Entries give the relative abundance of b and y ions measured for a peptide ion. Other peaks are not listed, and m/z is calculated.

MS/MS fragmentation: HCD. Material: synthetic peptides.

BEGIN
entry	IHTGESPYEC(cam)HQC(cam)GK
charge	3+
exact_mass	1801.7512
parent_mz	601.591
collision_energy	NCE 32
(147.113,6) [y1] (204.134,13) [y2] (251.150,100) [b2] (315.145,7) [y5^2]
(352.198,10) [b3] (361.677,4) [b7^2] (364.165,22) [y3] (395.160,12) [y6^2]
(459.681,4) [y7^2] (492.223,18) [y4] (538.262,4) [b5] (541.213,6) [y8^2]
(587.745,1) [b10^2] (589.740,61) [y9^2] (625.294,13) [b6] (629.282,24) [y5]
(633.255,37) [y10^2] (697.777,3) [y11^2] (726.288,21) [y12^2] (776.811,42) [y13^2]
(789.313,32) [y6] (828.830,2) [b14^2] (845.341,4) [y14^2] (885.410,3) [b8]
(918.356,24) [y7] (1014.453,2) [b9] (1081.419,13) [y8] (1174.483,2) [b10]
(1178.472,31) [y9] (1265.504,7) [y10]
END

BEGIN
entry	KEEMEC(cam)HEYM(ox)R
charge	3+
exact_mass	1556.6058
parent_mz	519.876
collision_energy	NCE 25
(376.163,7) [y5^2] (456.179,29) [y6^2] (472.684,14) [b7^2] (485.218,14) [y3]
(537.205,14) [b8^2] (586.220,14) [y8^2] (614.260,21) [y4] (618.737,14) [b9^2]
(647.271,14) [b5] (650.741,50) [y9^2] (715.263,100) [y10^2]
END

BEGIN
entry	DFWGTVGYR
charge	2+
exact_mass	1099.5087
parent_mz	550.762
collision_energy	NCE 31
(175.119,7) [y1] (263.103,11) [b2] (338.182,2) [y2] (395.204,19) [y3]
(419.714,4) [y7^2] (449.182,3) [b3] (494.272,16) [y4] (506.203,4) [b4]
(595.320,19) [y5] (652.341,100) [y6] (838.421,54) [y7]
END

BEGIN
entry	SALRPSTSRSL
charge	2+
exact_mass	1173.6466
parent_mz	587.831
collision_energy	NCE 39
(132.102,7) [y1] (159.076,20) [b2] (219.134,14) [y2] (272.160,7) [b3]
(374.203,7) [y7^2] (375.235,2) [y3] (428.262,30) [b4] (452.254,5) [y8^2]
(462.267,4) [y4] (478.767,29) [b9^2] (508.796,5) [y9^2] (522.283,14) [b10^2]
(563.315,4) [y5] (612.346,4) [b6] (650.347,7) [y6] (713.394,7) [b7]
(747.400,100) [y7] (800.426,7) [b8]
END